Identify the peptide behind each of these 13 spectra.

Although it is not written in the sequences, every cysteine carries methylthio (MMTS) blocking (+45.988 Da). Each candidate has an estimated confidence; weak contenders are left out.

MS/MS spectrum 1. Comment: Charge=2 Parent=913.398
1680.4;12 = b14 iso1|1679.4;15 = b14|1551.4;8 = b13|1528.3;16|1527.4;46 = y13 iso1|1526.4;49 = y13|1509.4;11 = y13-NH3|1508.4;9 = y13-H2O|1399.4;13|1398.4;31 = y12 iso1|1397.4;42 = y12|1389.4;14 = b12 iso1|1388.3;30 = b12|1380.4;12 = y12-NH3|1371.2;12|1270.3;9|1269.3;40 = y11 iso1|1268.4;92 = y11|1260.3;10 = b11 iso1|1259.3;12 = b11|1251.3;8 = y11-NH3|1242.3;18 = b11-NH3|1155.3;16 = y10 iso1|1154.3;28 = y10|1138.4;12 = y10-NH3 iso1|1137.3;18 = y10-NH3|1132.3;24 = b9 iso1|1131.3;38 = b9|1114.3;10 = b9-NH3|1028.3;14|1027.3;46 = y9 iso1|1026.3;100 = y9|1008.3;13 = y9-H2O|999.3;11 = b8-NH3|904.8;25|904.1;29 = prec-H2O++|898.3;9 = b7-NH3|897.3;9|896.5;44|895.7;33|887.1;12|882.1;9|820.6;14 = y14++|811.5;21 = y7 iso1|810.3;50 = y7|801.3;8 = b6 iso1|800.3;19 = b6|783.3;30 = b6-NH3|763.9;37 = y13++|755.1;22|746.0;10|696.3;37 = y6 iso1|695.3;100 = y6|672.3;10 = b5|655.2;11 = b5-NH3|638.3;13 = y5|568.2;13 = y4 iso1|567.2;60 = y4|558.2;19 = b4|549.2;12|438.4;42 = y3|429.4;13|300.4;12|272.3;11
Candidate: WLEENQDTDGAEYQK, probability 99%

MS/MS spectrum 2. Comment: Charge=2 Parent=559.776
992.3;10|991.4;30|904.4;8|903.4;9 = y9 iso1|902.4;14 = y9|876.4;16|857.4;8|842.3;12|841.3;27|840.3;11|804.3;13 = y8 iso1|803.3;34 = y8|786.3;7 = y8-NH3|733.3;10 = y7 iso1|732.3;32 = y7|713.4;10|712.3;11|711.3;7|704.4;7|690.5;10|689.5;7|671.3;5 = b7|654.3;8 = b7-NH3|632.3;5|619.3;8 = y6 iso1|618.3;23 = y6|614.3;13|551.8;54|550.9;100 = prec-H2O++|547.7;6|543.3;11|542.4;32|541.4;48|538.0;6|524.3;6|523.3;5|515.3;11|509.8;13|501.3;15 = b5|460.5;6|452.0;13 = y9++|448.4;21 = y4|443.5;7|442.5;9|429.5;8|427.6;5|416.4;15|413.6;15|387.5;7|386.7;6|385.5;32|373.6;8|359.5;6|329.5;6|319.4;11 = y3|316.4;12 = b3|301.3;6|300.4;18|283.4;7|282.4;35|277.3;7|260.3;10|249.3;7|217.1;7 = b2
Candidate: TDVANGLESGR, probability 99%

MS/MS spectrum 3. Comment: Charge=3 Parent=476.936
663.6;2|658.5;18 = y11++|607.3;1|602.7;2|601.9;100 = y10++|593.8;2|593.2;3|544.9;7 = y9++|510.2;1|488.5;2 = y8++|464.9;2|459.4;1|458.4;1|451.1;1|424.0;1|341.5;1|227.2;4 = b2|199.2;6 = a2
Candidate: LLNLEAELEKEK, probability 90%

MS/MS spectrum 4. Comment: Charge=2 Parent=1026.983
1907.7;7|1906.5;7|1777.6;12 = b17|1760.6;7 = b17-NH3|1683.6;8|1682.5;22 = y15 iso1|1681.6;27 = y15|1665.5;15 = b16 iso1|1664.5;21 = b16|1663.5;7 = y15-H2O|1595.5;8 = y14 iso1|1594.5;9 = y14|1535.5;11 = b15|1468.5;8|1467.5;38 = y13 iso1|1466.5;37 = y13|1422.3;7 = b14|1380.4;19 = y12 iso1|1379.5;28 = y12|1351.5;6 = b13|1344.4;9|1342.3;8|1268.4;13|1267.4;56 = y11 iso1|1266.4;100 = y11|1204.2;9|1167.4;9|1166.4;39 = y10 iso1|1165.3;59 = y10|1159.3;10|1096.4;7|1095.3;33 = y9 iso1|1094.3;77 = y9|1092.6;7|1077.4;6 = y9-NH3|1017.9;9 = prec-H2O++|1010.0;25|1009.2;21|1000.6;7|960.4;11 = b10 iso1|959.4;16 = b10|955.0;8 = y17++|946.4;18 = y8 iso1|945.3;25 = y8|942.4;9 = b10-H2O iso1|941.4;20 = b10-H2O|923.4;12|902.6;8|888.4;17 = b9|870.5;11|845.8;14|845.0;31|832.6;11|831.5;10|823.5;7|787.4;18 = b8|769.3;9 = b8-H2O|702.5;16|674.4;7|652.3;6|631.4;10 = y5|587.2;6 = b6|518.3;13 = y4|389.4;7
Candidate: SGQVSQSLTACNEALEIEK, probability 99%

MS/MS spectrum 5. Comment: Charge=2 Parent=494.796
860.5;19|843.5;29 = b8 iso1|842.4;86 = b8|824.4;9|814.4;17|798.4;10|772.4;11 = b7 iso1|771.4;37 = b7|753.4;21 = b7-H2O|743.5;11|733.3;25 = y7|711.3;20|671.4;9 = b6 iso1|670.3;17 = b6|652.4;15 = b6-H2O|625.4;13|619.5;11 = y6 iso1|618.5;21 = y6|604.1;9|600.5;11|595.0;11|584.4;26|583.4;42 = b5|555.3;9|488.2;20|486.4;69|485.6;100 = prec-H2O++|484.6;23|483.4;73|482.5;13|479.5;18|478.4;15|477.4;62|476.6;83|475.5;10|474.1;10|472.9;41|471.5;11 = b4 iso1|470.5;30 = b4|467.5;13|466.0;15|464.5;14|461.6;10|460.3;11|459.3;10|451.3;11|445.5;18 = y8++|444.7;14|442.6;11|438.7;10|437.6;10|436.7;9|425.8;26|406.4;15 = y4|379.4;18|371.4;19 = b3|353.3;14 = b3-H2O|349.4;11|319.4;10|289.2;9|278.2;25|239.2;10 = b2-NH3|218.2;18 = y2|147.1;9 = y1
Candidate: VRDVLSTAK, probability 90%

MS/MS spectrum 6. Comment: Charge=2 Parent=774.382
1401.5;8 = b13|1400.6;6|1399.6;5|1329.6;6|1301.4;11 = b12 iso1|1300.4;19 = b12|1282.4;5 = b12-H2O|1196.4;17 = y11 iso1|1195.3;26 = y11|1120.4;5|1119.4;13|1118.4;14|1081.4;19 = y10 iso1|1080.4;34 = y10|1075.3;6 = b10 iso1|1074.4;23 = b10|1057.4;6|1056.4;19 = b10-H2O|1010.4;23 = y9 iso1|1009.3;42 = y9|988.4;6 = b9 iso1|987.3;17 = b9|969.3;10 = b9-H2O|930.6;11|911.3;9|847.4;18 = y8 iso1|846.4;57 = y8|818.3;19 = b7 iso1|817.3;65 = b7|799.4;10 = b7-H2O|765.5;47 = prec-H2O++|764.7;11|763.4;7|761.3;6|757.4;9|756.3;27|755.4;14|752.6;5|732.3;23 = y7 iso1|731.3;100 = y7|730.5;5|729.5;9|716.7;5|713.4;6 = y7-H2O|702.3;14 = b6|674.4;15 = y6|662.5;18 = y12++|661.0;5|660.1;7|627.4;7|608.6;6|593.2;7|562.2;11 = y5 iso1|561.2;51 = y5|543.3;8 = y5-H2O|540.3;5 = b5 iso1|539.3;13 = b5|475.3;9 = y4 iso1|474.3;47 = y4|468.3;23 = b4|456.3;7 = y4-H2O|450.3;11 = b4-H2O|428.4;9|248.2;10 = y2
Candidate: [Gln->pyro-Glu]-QLKDAYDGLSPETK, probability 99%

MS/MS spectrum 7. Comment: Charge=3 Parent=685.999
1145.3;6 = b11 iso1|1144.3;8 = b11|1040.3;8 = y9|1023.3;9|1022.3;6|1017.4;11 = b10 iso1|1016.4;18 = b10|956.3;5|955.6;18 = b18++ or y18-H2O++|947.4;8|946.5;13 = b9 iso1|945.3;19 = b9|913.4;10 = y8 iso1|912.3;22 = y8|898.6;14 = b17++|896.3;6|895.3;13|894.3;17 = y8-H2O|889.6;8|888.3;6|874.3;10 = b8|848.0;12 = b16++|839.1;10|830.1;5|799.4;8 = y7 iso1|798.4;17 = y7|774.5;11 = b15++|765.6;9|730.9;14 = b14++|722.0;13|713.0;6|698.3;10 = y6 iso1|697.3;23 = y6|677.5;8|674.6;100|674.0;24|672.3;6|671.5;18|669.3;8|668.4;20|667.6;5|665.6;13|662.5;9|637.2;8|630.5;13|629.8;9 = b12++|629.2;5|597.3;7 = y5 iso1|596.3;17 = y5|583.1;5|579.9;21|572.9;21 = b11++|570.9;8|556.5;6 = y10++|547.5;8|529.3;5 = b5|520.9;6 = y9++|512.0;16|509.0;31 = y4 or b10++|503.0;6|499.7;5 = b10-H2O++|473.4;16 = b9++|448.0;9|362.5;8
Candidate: KLEASSEEAAQNTTSFTNK, probability 99%

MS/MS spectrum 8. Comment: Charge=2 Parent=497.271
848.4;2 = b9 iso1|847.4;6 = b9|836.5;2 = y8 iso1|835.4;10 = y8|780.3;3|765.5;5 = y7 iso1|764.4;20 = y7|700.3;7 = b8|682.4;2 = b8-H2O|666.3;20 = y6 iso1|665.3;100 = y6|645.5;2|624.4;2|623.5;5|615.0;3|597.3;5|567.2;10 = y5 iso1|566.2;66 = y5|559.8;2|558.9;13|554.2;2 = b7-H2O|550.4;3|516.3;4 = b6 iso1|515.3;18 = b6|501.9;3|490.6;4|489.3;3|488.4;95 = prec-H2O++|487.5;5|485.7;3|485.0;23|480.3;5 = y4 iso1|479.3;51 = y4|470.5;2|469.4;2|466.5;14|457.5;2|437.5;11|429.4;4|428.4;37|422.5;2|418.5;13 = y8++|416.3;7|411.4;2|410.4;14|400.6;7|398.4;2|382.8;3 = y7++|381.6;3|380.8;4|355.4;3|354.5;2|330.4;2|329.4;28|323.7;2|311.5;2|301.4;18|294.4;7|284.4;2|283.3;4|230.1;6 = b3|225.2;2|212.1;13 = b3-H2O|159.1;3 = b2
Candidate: GTAVVSGQFK, probability 99%

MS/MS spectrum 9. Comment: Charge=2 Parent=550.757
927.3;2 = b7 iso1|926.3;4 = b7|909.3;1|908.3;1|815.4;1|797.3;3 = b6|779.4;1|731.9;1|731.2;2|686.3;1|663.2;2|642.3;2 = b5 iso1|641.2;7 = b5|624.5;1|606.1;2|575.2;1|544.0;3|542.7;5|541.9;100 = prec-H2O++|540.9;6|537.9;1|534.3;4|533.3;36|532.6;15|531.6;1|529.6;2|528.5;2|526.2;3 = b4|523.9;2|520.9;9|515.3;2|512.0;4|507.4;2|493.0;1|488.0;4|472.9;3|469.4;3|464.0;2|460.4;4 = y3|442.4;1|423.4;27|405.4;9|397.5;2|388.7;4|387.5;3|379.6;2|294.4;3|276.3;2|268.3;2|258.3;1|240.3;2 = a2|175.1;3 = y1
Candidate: [Gln->pyro-Glu]-QREEDRER, probability 99%

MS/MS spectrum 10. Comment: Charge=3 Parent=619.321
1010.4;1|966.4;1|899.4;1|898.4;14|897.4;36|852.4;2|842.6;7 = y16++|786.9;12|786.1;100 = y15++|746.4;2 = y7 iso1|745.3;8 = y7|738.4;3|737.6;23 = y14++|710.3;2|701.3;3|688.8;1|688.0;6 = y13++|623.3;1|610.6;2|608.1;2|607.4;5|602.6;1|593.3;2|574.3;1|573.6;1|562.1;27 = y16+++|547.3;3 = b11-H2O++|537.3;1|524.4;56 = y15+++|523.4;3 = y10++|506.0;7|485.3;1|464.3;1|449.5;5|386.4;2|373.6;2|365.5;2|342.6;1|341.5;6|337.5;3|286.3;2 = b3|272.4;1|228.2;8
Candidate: GDLPVEVTTAKPLDDASK, probability 90%

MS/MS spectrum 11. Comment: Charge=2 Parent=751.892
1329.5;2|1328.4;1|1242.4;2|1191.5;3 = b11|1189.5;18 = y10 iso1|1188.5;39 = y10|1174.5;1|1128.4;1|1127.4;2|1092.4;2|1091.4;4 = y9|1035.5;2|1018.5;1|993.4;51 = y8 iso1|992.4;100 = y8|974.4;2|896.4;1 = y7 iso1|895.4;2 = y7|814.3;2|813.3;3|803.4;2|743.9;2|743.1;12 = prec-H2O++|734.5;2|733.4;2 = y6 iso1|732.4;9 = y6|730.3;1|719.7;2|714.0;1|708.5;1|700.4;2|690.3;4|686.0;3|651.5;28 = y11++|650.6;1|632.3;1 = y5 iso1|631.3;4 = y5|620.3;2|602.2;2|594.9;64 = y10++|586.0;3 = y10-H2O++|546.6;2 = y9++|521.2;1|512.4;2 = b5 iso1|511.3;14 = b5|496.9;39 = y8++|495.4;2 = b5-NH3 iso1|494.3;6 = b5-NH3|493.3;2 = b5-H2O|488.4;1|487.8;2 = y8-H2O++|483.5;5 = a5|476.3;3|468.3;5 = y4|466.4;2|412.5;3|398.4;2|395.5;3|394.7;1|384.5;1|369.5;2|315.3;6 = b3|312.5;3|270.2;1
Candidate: SNLPVPYTYGVHR, probability 99%

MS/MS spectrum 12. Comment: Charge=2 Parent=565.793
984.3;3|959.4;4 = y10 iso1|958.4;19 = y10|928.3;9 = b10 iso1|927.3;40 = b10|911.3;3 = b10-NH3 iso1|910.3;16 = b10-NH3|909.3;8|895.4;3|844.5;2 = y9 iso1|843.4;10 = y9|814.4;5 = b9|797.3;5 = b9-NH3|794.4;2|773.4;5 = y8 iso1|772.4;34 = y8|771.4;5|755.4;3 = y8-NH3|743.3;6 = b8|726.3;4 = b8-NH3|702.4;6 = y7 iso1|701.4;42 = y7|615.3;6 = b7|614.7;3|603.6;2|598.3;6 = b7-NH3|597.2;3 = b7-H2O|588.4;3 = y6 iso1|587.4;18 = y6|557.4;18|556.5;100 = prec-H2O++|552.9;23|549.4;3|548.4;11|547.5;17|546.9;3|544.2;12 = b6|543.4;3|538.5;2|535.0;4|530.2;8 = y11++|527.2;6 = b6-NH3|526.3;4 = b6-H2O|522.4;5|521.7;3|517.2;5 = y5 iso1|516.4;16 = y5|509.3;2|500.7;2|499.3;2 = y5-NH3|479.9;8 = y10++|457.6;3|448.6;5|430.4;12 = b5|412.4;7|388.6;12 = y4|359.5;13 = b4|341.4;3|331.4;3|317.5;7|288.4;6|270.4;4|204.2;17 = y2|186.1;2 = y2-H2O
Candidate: ATDAANAQAIGK, probability 99%

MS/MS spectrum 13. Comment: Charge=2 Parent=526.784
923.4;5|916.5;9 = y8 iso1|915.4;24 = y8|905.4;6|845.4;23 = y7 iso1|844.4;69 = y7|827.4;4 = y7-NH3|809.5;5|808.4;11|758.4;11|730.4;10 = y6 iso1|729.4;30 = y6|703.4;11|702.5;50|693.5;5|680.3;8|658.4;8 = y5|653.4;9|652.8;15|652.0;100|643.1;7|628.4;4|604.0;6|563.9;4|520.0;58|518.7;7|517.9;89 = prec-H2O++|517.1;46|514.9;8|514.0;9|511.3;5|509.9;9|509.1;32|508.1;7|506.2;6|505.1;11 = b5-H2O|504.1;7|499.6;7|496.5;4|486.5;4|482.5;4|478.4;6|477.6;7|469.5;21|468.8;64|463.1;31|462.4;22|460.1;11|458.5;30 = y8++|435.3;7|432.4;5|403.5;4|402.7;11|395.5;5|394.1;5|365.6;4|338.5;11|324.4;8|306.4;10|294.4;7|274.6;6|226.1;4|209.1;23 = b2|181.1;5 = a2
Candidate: HADAQKNLR, probability 98%

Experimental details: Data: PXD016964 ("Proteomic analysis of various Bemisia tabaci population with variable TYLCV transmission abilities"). The sample was prepared from Bemisia tabaci. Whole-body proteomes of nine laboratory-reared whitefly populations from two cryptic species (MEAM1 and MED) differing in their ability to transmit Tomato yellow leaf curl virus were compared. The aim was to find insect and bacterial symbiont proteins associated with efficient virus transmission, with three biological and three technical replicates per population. Recorded for this sample: material: whole adult insects; medium: cotton seedlings. Digestion was done with trypsin. What were the spectra measured on? LTQ Orbitrap Velos. Fragment tolerance: 0.5 m/z.